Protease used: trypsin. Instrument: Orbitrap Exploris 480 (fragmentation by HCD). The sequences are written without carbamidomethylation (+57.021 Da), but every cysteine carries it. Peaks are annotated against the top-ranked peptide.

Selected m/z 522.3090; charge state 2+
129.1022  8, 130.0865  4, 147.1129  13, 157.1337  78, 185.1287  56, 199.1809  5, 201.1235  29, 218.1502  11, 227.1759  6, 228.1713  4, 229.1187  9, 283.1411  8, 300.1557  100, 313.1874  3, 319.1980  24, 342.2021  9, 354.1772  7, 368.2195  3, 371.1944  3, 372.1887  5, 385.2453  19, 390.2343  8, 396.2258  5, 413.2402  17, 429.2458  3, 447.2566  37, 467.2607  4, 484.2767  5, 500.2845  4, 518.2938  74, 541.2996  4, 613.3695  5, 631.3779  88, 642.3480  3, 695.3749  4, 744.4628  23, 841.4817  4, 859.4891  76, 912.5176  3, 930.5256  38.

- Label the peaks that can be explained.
  147.1129 -> y1 +K, 218.1502 -> y2 +A, 319.1980 -> y3 +T, 390.2343 -> y4 +A, 447.2566 -> y5 +G, 518.2938 -> y6 +A, 631.3779 -> y7 +L, 744.4628 -> y8 +I, 859.4891 -> y9 +D, 930.5256 -> y10 +A, 185.1287 -> b2 +LA, 300.1557 -> b3 +D, 413.2402 -> b4 +I, 129.1022 -> y1-H2O, 130.0865 -> y1-NH3, 201.1235 -> y2-NH3, 429.2458 -> y5-H2O, 500.2845 -> y6-H2O, 613.3695 -> y7-H2O, 841.4817 -> y9-H2O, 912.5176 -> y10-H2O, 157.1337 -> a2, 385.2453 -> a4, 199.1809 -> int(IL-CO), 227.1759 -> int(IL), 229.1187 -> int(DI), 313.1874 -> int(LAGA), 342.2021 -> int(DIL)

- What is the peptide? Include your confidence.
  LADILAGATAK
How sure: 99%
Alternatives: none close

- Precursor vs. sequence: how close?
  m/z (calc) = 522.3084; error = +1.1 ppm.